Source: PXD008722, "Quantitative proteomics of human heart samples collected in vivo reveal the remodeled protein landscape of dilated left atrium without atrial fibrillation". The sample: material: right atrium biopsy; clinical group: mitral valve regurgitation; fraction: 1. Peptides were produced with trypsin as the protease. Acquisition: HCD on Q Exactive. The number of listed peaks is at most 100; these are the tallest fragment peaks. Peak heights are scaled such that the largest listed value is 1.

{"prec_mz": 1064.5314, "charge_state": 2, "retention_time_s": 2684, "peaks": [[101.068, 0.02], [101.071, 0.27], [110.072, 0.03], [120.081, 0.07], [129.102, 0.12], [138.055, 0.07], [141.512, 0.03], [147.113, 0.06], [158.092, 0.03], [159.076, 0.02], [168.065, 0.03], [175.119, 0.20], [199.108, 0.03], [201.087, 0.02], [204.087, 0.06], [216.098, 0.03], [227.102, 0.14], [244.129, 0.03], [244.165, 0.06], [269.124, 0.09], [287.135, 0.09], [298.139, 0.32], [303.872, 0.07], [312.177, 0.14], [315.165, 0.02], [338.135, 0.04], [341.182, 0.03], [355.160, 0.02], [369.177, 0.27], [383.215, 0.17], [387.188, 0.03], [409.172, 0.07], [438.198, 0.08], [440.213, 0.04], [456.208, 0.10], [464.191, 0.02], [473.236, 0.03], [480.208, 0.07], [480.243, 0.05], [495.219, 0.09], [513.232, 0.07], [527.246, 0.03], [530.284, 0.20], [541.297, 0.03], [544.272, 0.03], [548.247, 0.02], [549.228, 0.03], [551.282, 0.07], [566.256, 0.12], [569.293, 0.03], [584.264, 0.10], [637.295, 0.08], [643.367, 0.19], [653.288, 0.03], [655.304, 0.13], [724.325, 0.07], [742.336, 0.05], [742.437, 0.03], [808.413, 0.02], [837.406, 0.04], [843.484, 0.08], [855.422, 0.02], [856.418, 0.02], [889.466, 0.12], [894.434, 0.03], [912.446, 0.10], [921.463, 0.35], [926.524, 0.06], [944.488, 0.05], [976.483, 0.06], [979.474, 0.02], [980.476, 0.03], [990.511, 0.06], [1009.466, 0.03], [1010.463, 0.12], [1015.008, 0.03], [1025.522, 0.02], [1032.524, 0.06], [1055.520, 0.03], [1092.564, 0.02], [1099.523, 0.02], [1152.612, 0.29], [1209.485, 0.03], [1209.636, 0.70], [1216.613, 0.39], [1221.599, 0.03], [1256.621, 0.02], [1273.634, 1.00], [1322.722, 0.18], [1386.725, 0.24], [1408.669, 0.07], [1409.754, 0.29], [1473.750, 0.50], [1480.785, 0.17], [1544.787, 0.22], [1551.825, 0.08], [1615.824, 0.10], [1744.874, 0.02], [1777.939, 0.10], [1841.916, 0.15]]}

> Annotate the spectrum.
y1 at 175.12, y2 at 312.18, y3 at 383.22, y4 at 530.28, y5 at 643.37, y6 at 742.44, y7 at 843.48, y8 at 990.51, y10 at 1216.61, y11 at 1273.63, y12 at 1386.73, y13 at 1473.75, y14 at 1544.79, y15 at 1615.82, y15++ at 808.41, y16 at 1744.87, y17 at 1841.92, y17++ at 921.46, b2 at 159.08, b3 at 287.14, b5 at 513.23, b6 at 584.26, b7 at 655.30, b8 at 742.34, b9 at 855.42, b10 at 912.45, y1-NH3 at 158.09, y8-CH4SO at 926.52, y10-CH4SO at 1152.61, y11-CH4SO at 1209.64, y12-CH4SO at 1322.72, y13-CH4SO at 1409.75, y14-CH4SO at 1480.79, y15-CH4SO at 1551.83, y17-CH4SO++ at 889.47, y18-H2O++ at 976.48, b3-H2O at 269.12, b5-H2O at 495.22, b6-H2O at 566.26, b7-H2O at 637.30, b8-H2O at 724.33, b9-H2O at 837.41, b10-H2O at 894.43, precursor-CH4SO++ at 1032.52, precursor-H2O++ at 1055.52, PE-CO internal at 199.11, EA internal at 201.09, SQ internal at 216.10, PE internal at 227.10, PEA internal at 298.14, QPE internal at 355.16, PEAA internal at 369.18, PEAAS internal at 456.21, PEAASL internal at 569.29, imm Q at 101.07, imm H at 110.07, imm F at 120.08, b9 isotope at 856.42

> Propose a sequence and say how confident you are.
ASQPEAASLGPEM(ox)TVLFAHR
Estimated confidence: 0.99